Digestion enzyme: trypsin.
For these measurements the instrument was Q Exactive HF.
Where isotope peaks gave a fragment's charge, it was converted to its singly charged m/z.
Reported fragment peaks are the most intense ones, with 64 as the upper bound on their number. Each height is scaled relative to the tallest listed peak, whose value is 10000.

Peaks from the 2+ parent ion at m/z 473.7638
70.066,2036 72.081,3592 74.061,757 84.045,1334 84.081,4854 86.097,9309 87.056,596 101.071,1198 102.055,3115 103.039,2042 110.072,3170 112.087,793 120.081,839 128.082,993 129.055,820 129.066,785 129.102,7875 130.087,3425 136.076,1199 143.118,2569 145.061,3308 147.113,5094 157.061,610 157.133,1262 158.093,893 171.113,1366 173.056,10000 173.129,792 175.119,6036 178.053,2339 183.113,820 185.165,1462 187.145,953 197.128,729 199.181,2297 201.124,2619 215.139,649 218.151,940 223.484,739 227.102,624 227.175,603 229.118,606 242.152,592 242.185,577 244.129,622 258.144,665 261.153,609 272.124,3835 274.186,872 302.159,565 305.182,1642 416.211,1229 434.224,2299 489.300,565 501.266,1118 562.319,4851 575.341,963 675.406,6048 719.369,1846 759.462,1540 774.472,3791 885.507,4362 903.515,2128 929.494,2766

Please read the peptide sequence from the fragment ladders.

The precursor is at m/z 473.7638, its charge is 2+, and its neutral mass is 945.513 Da.

y ladder, read from the C-terminal end, beginning with water plus a proton (19.018):
y1 147.113: +128.095 = K
y2 218.151: +71.038 = A
y3 305.182: +87.031 = S
y4 434.224: +129.042 = E
y5 562.319: +128.095 = K
y6 675.406: +113.087 = L/I
y7 774.472: +99.066 = V
Subtracting the last y ion from MH+: 172.05 = a gap, perhaps D + G

For the b series, read from the N-terminus and start from a proton (1.007):
b(n) 173.056: +172.049 = a gap, perhaps D + G
b(n) 272.124: +99.068 = V

Partial sequence: [172.049 Da]VLKESAK. L is written for L/I.

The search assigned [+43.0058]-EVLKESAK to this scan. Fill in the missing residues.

[+43.0058]-E accounts for the 172.049 gap (calc. 172.048).
Peptide mass: 945.513 Da (calculated).

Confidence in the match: fairly confident, 90%
Ion assignments: [(72.081, "immonium V"), (84.045, "immonium E-H2O"), (84.081, "immonium K-NH3"), (86.097, "immonium L/I"), (102.055, "immonium E"), (129.102, "y1-H2O"), (130.087, "y1-NH3"), (145.061, "a1"), (147.113, "y1"), (173.056, "b1"), (201.124, "y2-NH3"), (218.151, "y2"), (242.185, "int(LK)"), (244.129, "a2"), (258.144, "int(KE)"), (272.124, "b2"), (305.182, "y3"), (416.211, "y4-H2O"), (434.224, "y4"), (562.319, "y5"), (675.406, "y6"), (774.472, "y7")]